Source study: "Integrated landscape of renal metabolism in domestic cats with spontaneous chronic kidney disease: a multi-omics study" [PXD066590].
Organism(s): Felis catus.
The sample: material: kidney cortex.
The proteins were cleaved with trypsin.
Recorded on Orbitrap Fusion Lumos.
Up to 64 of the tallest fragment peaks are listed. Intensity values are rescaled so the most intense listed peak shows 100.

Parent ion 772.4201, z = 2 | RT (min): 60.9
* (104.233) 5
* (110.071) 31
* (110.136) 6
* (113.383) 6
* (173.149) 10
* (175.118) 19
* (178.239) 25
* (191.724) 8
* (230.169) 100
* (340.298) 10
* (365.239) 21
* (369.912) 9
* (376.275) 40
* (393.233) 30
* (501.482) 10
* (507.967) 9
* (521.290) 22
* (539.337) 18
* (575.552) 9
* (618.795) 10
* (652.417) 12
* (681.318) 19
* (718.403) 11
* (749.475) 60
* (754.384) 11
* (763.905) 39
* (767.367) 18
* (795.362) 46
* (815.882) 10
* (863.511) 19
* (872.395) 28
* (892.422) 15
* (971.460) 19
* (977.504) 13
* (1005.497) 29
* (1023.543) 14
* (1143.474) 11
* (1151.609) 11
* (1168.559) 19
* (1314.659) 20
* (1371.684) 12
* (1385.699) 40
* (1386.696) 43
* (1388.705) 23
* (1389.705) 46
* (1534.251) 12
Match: [TMT6plex]-YQC[Carbamidomethyl]NPLYK[TMT6plex]
How sure: 99%
Modified residues: a TMT 6/10/11-plex tag on the N-terminus, carbamidomethylation on C3 and a TMT 6/10/11-plex tag on K8
Chemical formula: C65[13C]8H112N14[15N]2O18S
Calculated mass: 1542.8270 Da
Error: -0.9 ppm
Backbone bonds with an ion: 7 of 7
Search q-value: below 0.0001
Measured neutral mass: 1542.826 Da
Residues the ladder does not order: none
Peak assignments:
  376.275 y1
  539.337 y2
  652.417 y3
  749.475 y4
  863.511 y5
  1023.543 y6
  1151.609 y7
  393.233 b1
  521.290 b2
  681.318 b3
  795.362 b4
  892.422 b5
  1005.497 b6
  1168.559 b7
  365.239 a1
  767.367 a4
  977.504 a6
  763.905 prec-NH3^2
  230.169 intact tag